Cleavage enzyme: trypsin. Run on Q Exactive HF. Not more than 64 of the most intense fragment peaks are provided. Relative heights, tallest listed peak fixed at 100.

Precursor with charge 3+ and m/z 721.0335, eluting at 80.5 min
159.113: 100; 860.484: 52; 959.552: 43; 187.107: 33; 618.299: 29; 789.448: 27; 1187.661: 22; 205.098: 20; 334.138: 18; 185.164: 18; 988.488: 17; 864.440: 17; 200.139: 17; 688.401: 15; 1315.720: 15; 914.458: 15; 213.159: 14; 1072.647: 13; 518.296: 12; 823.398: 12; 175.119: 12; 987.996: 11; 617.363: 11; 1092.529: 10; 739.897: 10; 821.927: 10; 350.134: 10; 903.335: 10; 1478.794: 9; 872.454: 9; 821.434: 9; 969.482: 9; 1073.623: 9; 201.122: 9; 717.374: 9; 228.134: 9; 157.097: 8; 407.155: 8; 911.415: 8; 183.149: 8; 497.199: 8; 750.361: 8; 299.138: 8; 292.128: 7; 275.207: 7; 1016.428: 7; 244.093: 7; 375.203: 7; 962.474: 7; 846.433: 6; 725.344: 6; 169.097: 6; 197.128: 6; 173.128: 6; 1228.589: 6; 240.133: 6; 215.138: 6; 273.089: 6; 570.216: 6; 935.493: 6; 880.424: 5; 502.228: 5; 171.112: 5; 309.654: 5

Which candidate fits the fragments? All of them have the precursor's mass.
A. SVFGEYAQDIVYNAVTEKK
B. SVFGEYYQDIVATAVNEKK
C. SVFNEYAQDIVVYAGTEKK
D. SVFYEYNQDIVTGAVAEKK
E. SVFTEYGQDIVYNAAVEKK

Which one? B, SVFGEYYQDIVATAVNEKK. How many b and y ions match? 8 for A, 16 for B, 4 for C, 4 for D and 4 for E.

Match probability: 99%
Identified fragments: 159.11 a2, 169.10 b2-18, 171.11 internal VA, 185.16 internal IV-28, 187.11 b2, 205.10 internal FG, 213.16 internal IV, 244.09 internal QD, 275.21 y2, 292.13 internal YQ, 334.14 internal FGE, 350.13 internal GEY, 407.16 internal YQD, 502.23 b5-18, 518.30 y4, 570.22 internal YYQD, 617.36 y5, 688.40 y6, 739.90 y13^2, 789.45 y7, 821.43 y14^2, 860.48 y8, 914.46 y16^2, 959.55 y9, 988.00 y17^2, 1072.65 y10, 1187.66 y11, 1315.72 y12, 1478.79 y13